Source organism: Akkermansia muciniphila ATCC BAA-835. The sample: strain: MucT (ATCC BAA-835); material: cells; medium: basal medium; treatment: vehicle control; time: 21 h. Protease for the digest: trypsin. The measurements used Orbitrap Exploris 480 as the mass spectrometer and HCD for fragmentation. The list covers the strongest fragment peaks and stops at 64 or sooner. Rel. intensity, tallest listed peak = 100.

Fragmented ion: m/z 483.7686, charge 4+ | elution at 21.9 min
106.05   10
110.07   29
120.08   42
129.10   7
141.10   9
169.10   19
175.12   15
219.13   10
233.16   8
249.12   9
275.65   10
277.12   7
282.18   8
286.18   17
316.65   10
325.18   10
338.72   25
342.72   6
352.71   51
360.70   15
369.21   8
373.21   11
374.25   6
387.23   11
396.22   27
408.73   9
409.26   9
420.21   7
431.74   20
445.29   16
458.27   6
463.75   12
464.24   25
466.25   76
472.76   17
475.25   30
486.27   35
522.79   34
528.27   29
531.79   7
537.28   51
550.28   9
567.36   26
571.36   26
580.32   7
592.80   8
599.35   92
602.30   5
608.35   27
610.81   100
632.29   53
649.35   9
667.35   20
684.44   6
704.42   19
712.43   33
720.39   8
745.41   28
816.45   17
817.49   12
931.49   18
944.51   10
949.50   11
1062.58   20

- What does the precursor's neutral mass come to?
  1931.045 Da, from (m/z − 1.00728) × 4.

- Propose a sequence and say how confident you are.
    LRESILFEQAHYAAKR | 99%

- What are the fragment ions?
  110.07,imm. H
120.08,imm. F
175.12,y1
249.12,int FE-CO
277.12,int FE
373.21,y6^2
374.25,y3
408.73,y7^2
445.29,y4
458.27,a4
464.24,y8-NH3^2
472.76,y8^2
486.27,b4
528.27,y9-H2O^2
537.28,y9^2
571.36,a5
599.35,b5
602.30,y10-NH3^2
608.35,y5
610.81,y10^2
667.35,y11^2
684.44,a6
712.43,b6
745.41,y6
816.45,y7
944.51,y8
Probable co-eluting peptide: RHGQAVAAASLPALS, 3+, precursor 483.60. Ions: y1 106.05, y2 219.13, y4 387.23, b5 550.28, b6 649.35, b7 720.39, b10 949.50, b11 1062.58